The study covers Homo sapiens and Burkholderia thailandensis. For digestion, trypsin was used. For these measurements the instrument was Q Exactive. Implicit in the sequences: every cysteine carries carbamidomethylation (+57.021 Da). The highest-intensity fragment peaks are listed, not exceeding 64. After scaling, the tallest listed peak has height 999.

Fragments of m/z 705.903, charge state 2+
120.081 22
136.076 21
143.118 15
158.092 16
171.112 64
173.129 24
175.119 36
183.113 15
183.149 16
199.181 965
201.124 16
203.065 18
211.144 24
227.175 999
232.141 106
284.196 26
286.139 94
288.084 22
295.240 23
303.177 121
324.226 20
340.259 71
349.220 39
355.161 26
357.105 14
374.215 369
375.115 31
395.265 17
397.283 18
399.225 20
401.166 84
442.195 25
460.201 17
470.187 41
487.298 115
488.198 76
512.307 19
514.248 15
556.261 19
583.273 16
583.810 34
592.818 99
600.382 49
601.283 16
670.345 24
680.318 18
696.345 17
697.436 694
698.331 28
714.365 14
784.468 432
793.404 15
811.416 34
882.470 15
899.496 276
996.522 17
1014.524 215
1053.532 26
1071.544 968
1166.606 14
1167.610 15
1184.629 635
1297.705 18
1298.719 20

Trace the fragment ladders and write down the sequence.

With a charge of 2+, the precursor at m/z 705.903 amounts to 1409.791 Da as a neutral molecule.

From a start of water plus a proton (19.018), the y ions read from the C-terminal end:
y1 175.119: +156.101 = R
y2 232.141: +57.022 = G
y3 303.177: +71.036 = A
y4 374.215: +71.038 = A
y5 487.298: +113.083 = L/I
y6 600.382: +113.084 = L/I
y7 697.436: +97.054 = P
y8 784.468: +87.032 = S
y9 899.496: +115.028 = D
y10 1014.524: +115.028 = D
y11 1071.544: +57.020 = G
y12 1184.629: +113.085 = L/I
y13 1297.705: +113.076 = L/I
Remainder from the last y ion to MH+: 113.09 = L/I

b series, reading in from the N-terminus, initial value a proton (1.007):
b2 227.175: +226.168 = possibly L/I + L/I
b3 340.259: +113.084 = L/I
b4 397.283: +57.024 = G
b5 512.307: +115.024 = D
b7 714.365: +202.058 = possibly A + M, or D + S (order not shown)
b8 811.416: +97.051 = P

With a calculated mass of 1409.788 Da, LLLGDDSPLIAAGR is the matched peptide. Caveat: nothing in these steps tells L from I.

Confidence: 0.99
Ion assignments: y1 (175.119); y2 (232.141); y3 (303.177); y4 (374.215); y5 (487.298); y6 (600.382); y7 (697.436); y7 2+ (349.220); y8 (784.468); y9 (899.496); y10 (1014.524); y11 (1071.544); y12 (1184.629); y12 2+ (592.818); y13 (1297.705); b2 (227.175); b3 (340.259); b4 (397.283); b5 (512.307); b7 (714.365); b8 (811.416); y1-NH3 (158.092); y9-NH3 (882.470); y10-H2O (996.522); y11-H2O (1053.532); y12-H2O (1166.606); y12-NH3 (1167.610); y12-H2O 2+ (583.810); b8-H2O (793.404); a2 (199.181); internal LG-CO (143.118); internal LG (171.112); internal PL-CO (183.149); internal DS (203.065); internal PL (211.144); internal LLG (284.196); internal LGD (286.139); internal GDD (288.084); internal PLI (324.226); internal GDDS (375.115); internal PLIA (395.265); internal LLGD (399.225); internal LGDD (401.166); y13 isotope (1298.719)